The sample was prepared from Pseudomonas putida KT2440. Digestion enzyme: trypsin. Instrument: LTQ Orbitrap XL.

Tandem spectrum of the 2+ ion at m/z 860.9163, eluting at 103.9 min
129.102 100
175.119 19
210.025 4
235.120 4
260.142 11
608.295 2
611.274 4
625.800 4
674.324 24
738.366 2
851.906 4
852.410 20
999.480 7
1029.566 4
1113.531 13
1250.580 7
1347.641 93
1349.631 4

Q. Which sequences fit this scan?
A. GGMKPHNFQISSFDR (99%)

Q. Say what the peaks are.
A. 175.119: y1, 235.120: internal-PH, 260.142: internal-MK, 608.295: b6, 611.274: y5, 625.800: y10++, 674.324: y11++, 738.366: y12++, 851.906: p-H2O++, 852.410: y7, 999.480: y8, 1113.531: y9, 1250.580: y10, 1347.641: y11